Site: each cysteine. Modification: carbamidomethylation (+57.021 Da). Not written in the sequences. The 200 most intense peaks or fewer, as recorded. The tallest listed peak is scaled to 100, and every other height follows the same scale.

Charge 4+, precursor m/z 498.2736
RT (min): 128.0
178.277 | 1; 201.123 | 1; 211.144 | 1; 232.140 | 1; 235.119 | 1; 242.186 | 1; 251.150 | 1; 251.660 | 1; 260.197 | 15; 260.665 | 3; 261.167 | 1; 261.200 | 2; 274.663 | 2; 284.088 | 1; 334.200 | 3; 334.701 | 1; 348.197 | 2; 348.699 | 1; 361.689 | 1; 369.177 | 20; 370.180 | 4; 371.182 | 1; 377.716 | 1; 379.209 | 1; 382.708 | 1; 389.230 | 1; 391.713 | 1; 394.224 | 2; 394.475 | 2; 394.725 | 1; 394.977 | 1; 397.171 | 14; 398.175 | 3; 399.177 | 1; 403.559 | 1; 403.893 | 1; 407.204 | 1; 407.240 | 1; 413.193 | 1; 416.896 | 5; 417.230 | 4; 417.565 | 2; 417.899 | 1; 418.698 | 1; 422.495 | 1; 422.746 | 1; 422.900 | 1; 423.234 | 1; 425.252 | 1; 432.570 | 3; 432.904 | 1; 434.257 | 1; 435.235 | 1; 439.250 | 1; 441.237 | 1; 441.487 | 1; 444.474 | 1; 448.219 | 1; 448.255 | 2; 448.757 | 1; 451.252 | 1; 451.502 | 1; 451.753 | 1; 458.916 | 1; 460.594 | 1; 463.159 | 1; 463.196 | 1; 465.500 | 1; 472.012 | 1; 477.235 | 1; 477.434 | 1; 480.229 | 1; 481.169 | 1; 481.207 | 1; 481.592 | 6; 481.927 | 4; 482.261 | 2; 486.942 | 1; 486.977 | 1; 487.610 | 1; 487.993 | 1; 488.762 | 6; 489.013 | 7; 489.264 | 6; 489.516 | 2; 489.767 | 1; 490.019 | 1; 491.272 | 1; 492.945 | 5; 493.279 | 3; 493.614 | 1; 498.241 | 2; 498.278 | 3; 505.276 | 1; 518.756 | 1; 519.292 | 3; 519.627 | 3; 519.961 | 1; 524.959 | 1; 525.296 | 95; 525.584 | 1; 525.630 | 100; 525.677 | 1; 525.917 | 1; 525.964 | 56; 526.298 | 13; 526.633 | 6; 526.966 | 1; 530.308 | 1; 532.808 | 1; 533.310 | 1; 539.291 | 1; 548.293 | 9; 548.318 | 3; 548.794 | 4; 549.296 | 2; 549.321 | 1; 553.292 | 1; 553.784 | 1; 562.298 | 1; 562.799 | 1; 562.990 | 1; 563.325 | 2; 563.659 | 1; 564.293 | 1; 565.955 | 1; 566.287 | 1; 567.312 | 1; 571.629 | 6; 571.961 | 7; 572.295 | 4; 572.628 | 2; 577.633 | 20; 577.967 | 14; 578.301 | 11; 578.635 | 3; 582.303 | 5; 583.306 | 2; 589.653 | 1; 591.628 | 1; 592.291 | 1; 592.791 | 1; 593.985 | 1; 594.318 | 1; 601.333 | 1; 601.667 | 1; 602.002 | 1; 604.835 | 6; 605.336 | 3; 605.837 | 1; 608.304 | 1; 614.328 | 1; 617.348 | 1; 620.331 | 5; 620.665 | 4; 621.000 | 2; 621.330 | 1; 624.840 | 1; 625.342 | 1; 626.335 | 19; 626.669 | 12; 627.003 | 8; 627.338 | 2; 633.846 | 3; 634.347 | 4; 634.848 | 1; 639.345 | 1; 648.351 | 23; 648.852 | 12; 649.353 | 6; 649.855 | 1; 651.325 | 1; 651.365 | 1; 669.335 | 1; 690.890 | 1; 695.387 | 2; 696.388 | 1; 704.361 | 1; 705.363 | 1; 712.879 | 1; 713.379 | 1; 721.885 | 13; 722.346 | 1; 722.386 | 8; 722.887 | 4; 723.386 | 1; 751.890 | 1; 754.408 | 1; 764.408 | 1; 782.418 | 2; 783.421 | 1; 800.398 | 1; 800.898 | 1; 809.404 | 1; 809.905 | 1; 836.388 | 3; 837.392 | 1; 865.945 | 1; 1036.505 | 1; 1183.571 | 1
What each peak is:
y2: 260.197
y5: 617.348
y6: 754.408
y8^2: 491.272
y9^2: 548.293
y10^2: 604.835
y10^3: 403.559
y11^2: 648.351
y11^3: 432.570
y12^2: 721.885
y12^3: 481.592
y13^3: 519.292
y15^3: 593.985
y16^3: 626.335
b2: 211.144
b4: 435.235
b5: 548.318
b5^2: 274.663
b6: 695.387
b7: 782.418
b7^2: 391.713
b8^2: 448.255
b9^2: 505.276
b10^2: 562.298
b13^2: 751.890
b14^3: 539.291
b15^2: 865.945
b15^3: 577.633
y2-18: 242.186
y11-18^2: 639.345
y12-18^2: 712.879
b5-18: 530.308
b7-18: 764.408
b7-18^2: 382.708
b8-18^2: 439.250
b10-18^2: 553.292
b10-17^2: 553.784
a4: 407.240
int(LHEL): 493.279
int(PHSIF): 582.303
int(PHSIFS): 669.335
y2 isotope: 261.200
y10^3 isotope: 403.893
y11^3 isotope: 432.904
b8^2 isotope: 448.757
y12^3 isotope: 481.927
y12^3 2nd isotope: 482.261
y13^3 isotope: 519.627
y13^3 2nd isotope: 519.961
y9^2 isotope: 548.794
y9^2 2nd isotope: 549.296
b5 isotope: 549.321
b10^2 isotope: 562.799
b15^3 isotope: 577.967
b15^3 2nd isotope: 578.301
b15^3 3rd isotope: 578.635
int(PHSIF) isotope: 583.306
y15^3 isotope: 594.318
y10^2 isotope: 605.336
y10^2 2nd isotope: 605.837
y16^3 isotope: 626.669
y16^3 2nd isotope: 627.003
y16^3 3rd isotope: 627.338
y11^2 isotope: 648.852
y11^2 2nd isotope: 649.353
y11^2 3rd isotope: 649.855
b6 isotope: 696.388
y12-18^2 isotope: 713.379
y12^2 isotope: 722.386
y12^2 2nd isotope: 722.887
y12^2 3rd isotope: 723.386
b7 isotope: 783.421
First choice: IPHSIFSLNNLHELDLK, 99%
Chemical formula: C91H144N24O26
Monoisotopic mass: 1989.0684 Da
Protein match: Volume-regulated anion channel subunit LRRC8B (Lrrc8b, Q5DU41)
Position in protein: 600-616
Taxon: Mus musculus
Observed mass: 1989.065 Da
Stretches of unproven order: H3-S4, L16-K17

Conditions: Sampled organism(s): Mus musculus. Recorded for this sample: material: hippocampal synaptosomes; treatment: DSSO cross-linking. Digestion: trypsin. MS2 spectra: CID, acquired on LTQ Orbitrap.